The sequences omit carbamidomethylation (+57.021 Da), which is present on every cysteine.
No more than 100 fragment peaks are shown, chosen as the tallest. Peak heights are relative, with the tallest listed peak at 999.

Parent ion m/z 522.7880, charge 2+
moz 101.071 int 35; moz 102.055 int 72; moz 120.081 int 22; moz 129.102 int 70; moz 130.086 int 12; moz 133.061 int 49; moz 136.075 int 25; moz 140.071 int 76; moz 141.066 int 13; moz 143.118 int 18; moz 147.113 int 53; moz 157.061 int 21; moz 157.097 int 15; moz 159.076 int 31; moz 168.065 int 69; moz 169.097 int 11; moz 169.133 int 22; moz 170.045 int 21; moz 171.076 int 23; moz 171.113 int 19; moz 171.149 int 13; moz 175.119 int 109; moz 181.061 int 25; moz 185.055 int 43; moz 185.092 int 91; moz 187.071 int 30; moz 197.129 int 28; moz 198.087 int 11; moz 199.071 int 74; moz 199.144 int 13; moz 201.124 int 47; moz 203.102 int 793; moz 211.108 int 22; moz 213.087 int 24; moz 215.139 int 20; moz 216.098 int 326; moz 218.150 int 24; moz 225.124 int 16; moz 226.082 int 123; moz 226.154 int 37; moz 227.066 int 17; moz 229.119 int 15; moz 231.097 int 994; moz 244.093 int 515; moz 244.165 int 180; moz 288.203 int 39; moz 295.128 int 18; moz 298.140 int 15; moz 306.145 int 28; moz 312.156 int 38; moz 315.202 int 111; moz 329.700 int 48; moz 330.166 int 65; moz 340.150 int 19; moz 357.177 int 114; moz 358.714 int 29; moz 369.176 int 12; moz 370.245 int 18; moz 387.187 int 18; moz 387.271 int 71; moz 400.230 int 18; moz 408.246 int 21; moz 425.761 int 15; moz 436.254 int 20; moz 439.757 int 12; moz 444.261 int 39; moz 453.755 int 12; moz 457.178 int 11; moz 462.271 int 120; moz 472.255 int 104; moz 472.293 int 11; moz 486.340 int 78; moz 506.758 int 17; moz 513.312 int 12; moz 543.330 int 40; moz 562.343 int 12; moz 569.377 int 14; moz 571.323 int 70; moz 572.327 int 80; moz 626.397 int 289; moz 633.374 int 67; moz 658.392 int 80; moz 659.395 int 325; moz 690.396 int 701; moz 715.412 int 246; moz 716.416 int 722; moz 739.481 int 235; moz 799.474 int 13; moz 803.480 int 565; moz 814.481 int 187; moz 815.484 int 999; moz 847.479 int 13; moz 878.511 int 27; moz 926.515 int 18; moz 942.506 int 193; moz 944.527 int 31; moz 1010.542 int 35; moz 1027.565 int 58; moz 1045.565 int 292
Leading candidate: TEVGPVFAPK
Est. probability: 99%
Theoretical neutral mass: 1043.5651 Da | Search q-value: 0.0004 | Residues the ladder does not order: T1-E2, P5-V6
What each peak is:
102.055	immonium E
120.081	immonium F
129.102	y1-18
130.086	y1-17
147.113	y1
203.102	a2
213.087	b2-18
226.154	y2-18
231.097	b2
244.165	y2
312.156	b3-18
315.202	y3
329.700	y6^2
330.166	b3
369.176	b4-18
387.187	b4
444.261	y4-18
462.271	y4
658.392	y6
715.412	y7
814.481	y8

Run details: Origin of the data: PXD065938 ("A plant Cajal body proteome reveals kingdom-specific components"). Taxonomy: Nicotiana benthamiana. Conditions of this sample: material: leaf nuclear fractions and isolated Cajal bodies; extract: fluorescence-activated sorted nuclei and particles, crosslink reversed; method: label-free, Orbitrap Exploris 480, top20 HCD; pooled peak list. Cleaved with trypsin. Note that fragments of known charge are reported as if singly charged.